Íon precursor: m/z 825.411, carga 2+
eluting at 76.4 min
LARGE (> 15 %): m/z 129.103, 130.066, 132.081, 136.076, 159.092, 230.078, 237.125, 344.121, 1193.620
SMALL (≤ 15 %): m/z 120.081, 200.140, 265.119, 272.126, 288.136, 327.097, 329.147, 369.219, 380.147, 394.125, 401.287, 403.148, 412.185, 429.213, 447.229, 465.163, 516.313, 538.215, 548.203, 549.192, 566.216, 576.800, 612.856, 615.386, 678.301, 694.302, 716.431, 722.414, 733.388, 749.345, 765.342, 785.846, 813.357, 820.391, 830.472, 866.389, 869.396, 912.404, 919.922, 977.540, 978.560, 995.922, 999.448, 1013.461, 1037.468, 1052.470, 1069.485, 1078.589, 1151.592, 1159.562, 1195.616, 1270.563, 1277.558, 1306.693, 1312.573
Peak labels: y3 at 401.287, y4 at 516.313, y5 at 615.386, y6 at 716.431, y7 at 830.472, y8 at 977.540, y9 at 1078.589, y10 at 1193.620, y11 at 1306.693, b2 at 230.078, b3 at 344.121, b3-NH3 at 327.097, Imm-F at 120.081
Potential peptides:
- NDNIDTFNTVDLLR	99%
Modifications: none
Formula: C70H112N20O26
Intensity explained: 24%
Backbone bonds with an ion: 10 of 13
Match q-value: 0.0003
Source protein: AP2 domain transcription factor, putative (PF3D7_1107800, Q8IIS4)
Protein positions: 1715-1728
Taxon: Plasmodium falciparum
Measured neutral mass: 1648.807 Da
Order taken from the database: N1-D2, L12-R14

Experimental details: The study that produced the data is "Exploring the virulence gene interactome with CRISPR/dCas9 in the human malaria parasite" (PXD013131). organism=Plasmodium falciparum 3D7. Enzymatic digestion was performed using trypsin. Instrument = Q Exactive HF-X; fragmentation = HCD.